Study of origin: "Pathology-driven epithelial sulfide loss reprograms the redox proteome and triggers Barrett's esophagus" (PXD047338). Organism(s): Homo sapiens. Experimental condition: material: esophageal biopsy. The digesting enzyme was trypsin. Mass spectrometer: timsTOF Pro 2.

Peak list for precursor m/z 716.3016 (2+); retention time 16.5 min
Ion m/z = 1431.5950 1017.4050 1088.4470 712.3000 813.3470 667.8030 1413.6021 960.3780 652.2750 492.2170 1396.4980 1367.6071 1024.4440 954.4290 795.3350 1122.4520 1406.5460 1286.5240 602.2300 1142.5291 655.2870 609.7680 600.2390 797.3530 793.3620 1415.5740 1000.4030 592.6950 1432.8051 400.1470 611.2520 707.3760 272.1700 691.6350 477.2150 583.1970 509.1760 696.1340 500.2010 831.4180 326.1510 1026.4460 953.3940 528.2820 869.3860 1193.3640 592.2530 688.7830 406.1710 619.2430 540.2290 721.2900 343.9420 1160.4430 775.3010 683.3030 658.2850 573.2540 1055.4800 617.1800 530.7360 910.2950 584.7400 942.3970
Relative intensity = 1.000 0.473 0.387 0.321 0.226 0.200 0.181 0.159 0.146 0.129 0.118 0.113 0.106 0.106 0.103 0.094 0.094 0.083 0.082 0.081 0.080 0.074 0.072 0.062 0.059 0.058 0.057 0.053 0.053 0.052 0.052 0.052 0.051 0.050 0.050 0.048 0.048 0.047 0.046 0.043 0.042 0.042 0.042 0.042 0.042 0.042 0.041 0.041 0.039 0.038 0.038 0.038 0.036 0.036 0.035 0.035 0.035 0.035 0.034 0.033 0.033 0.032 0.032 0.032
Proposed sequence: GASQAGM[+15.9949]TGYGM[+31.9898]PR (confidence 0.90)
Chemical formula: C56H90N18O22S2; Precursor mass error: -2.2 ppm; Backbone bonds with an ion: 9 of 13; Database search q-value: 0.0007; Order not fixed by the main ion series: G1-A2, S3-Q4, G11-M12, P13-R14
Explained peaks: y2 (272.1700); y4 (492.2170); y5 (655.2870); y6 (712.3000); y7 (813.3470); y8 (960.3780); y9 (1017.4050); y10 (1088.4470); y12++ (652.2750); b7 (619.2430); b12 (1160.4430); y7-H2O (795.3350); y8-H2O (942.3970); y9-NH3 (1000.4030); y9-H2O++ (500.2010); y10-CH4SO (1024.4440); y11-NH3++ (600.2390); y12-NH3 (1286.5240); b4-H2O (326.1510); b7-NH3 (602.2300); precursor (1431.5950)